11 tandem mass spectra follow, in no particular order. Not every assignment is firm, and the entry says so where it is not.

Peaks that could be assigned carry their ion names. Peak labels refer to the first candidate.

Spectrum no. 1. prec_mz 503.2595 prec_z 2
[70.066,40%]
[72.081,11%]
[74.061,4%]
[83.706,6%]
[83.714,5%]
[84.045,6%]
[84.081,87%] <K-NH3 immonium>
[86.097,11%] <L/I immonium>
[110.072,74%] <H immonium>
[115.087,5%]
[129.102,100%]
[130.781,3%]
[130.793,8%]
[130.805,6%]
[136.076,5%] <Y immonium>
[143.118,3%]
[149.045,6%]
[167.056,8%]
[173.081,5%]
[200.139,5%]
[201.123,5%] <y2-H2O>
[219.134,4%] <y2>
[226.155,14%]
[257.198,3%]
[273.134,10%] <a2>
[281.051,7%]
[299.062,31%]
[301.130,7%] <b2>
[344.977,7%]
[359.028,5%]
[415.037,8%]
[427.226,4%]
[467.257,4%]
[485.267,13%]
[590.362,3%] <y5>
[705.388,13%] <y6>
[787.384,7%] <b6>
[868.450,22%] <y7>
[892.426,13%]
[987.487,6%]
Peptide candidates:
- HYDRSKSL [99%]
PTMs: none | Calculated monoisotopic mass: 1004.5039 Da | From protein: DNA replication licensing factor MCM6 (MCM6, Q14566) | Species: Homo sapiens

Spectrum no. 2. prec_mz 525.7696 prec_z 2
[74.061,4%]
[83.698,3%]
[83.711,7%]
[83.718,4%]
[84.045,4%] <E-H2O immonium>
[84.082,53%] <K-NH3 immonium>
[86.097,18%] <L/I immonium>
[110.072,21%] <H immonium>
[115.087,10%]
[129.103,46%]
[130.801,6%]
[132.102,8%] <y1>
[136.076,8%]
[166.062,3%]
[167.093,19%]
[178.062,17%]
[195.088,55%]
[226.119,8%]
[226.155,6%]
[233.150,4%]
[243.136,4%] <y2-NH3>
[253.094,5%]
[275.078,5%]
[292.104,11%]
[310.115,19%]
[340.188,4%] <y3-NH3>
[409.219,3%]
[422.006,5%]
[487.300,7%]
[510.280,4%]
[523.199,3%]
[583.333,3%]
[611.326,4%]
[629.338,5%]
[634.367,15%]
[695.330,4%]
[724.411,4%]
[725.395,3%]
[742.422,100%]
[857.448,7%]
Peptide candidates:
- KHEANNPQL [60%]

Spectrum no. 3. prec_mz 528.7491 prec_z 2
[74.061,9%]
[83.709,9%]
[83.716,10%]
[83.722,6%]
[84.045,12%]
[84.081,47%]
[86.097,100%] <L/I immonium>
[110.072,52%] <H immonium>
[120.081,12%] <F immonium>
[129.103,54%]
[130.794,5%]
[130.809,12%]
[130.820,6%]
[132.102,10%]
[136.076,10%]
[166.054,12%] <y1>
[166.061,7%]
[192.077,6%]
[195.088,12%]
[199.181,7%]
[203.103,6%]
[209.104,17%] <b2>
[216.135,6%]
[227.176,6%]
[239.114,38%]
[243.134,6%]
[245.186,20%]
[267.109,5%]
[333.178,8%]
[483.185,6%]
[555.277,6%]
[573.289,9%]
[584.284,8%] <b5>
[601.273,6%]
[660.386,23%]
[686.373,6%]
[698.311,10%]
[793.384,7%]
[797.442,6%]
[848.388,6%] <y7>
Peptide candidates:
- AHDLFHAVM[Oxidation] [35%]

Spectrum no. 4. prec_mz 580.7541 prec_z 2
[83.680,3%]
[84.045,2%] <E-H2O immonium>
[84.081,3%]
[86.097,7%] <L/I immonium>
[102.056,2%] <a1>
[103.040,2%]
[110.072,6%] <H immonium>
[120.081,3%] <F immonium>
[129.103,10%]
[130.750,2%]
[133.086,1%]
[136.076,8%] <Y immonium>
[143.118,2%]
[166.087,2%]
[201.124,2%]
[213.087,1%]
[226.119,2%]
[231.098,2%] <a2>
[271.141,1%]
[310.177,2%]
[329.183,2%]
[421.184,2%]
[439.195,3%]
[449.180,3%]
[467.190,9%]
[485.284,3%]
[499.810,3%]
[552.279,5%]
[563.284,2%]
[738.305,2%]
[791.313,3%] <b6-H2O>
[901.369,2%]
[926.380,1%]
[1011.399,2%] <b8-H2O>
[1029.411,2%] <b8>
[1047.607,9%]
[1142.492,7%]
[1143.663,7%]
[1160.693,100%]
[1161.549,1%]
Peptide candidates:
- EEEFHHYGL [45%]

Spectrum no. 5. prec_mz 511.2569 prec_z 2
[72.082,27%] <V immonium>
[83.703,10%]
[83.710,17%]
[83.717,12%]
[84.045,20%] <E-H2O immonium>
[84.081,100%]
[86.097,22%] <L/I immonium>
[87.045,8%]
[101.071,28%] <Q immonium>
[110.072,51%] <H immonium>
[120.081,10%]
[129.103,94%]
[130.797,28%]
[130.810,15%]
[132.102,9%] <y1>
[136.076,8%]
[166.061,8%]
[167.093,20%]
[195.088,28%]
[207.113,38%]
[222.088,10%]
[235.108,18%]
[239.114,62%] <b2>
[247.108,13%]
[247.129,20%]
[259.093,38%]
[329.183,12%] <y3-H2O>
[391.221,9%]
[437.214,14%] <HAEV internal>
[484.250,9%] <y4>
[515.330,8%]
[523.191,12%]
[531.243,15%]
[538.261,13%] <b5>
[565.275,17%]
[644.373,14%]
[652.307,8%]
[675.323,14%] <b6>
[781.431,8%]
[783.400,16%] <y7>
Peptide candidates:
- THAEVHQSL [99%]
PTMs: none | Calculated monoisotopic mass: 1020.4989 Da | From protein: HEAT repeat-containing protein 5A (HEATR5A, Q86XA9) | Species: Homo sapiens

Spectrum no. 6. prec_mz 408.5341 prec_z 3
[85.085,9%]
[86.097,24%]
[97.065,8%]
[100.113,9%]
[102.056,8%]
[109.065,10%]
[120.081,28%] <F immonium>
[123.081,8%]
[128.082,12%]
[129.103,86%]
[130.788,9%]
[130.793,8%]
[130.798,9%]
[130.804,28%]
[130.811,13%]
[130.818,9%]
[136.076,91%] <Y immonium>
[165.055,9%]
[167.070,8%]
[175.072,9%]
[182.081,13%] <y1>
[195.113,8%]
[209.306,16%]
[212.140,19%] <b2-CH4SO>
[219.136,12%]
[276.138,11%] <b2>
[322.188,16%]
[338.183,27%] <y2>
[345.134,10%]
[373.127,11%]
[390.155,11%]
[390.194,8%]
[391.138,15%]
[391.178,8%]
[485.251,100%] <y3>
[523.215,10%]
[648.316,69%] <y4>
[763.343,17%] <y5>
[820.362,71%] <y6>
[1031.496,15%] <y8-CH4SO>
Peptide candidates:
- KM[Oxidation]KGDYFRY [99%]
PTMs: oxidation on M2 | Calculated monoisotopic mass: 1222.5805 Da

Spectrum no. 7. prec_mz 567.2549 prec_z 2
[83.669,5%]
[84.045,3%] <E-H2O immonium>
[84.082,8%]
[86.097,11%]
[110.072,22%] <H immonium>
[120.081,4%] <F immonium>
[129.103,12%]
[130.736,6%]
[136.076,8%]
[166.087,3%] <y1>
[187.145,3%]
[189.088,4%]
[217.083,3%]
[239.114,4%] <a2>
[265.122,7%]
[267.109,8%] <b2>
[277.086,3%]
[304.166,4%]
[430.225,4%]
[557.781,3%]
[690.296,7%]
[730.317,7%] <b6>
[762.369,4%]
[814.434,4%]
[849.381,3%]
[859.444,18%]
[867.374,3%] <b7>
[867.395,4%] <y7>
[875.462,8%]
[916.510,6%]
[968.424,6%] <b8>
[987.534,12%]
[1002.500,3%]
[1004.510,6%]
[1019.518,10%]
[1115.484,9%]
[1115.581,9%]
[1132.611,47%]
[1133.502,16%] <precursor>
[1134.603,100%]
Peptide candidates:
- HETFSQHTF [99%]
PTMs: none | Calculated monoisotopic mass: 1132.4938 Da

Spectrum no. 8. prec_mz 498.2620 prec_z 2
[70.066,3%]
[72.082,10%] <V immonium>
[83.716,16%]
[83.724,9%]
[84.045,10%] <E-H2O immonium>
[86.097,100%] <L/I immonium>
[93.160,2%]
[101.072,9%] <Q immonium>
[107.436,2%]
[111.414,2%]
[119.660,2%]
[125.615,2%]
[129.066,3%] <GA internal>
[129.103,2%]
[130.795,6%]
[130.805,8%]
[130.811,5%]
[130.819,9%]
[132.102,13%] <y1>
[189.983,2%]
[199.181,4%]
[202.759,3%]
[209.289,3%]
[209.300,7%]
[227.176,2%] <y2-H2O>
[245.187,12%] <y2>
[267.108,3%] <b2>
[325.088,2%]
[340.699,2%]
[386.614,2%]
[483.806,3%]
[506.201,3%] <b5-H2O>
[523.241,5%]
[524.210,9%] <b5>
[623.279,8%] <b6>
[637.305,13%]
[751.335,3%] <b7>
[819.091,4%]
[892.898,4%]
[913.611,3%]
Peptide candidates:
- EHEGAVQLL [99%]
PTMs: none | Calculated monoisotopic mass: 994.5084 Da | From protein: Peripheral-type benzodiazepine receptor-associated protein 1 (TSPOAP1, O95153) | Species: Homo sapiens

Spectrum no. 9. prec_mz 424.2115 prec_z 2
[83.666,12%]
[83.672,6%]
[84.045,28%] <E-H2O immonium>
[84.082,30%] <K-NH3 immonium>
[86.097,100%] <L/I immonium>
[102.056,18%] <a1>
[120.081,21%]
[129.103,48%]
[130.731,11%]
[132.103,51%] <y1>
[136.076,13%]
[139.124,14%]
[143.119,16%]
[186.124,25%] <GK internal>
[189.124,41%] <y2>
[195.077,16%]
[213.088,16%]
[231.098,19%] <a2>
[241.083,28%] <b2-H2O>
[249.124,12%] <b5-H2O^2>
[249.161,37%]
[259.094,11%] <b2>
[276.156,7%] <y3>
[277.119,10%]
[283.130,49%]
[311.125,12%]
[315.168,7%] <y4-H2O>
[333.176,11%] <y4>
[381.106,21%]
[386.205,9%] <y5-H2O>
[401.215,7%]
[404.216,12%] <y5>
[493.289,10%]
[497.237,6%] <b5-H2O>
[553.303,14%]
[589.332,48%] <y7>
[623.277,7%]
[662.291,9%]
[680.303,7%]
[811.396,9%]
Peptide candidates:
- EEGKAGSGL [99%]
PTMs: none | Calculated monoisotopic mass: 846.4083 Da | From protein: 26S proteasome regulatory subunit 8 (PSMC5, P62195) | Species: Homo sapiens

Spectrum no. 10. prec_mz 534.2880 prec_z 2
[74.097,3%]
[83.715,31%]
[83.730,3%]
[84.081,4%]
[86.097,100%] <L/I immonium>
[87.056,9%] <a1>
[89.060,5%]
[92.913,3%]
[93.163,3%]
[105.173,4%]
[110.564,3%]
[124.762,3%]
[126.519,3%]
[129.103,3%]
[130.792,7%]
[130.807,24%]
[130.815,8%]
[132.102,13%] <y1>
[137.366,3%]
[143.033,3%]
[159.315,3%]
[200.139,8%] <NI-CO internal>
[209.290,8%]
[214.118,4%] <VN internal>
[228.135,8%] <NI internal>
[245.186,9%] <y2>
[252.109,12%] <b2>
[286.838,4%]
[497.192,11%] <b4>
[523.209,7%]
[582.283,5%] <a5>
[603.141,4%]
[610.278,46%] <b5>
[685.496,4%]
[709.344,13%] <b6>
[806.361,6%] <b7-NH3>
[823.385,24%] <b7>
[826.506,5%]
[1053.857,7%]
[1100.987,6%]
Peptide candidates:
- NHMNIVNLL [99%]
PTMs: none | Calculated monoisotopic mass: 1066.5593 Da | From protein: Mast/stem cell growth factor receptor Kit (KIT, P10721) | Species: Homo sapiens

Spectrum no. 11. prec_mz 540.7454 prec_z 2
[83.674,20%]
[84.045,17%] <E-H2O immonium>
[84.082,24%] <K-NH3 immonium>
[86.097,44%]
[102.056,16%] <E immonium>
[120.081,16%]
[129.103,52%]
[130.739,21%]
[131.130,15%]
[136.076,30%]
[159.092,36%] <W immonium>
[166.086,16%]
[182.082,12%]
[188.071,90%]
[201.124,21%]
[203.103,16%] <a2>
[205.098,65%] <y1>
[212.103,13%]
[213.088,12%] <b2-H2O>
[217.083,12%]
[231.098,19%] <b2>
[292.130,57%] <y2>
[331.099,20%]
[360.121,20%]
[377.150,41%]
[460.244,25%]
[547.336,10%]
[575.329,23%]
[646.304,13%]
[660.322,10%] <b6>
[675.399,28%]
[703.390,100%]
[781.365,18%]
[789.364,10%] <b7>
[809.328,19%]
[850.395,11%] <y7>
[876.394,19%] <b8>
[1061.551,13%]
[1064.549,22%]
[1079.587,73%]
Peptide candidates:
- TEKATEESW [99%]
PTMs: none | Calculated monoisotopic mass: 1079.4771 Da | From protein: DNA-directed primase/polymerase protein (PRIMPOL, Q96LW4) | Species: Homo sapiens

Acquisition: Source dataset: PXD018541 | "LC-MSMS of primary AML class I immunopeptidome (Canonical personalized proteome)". The sample derives from Homo sapiens. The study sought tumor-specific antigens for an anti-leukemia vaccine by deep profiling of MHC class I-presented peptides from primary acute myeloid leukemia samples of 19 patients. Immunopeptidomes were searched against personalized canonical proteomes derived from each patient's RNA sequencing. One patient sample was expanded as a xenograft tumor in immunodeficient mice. Peptides analyzed as is, no protease digest. Acquired on Q Exactive HF.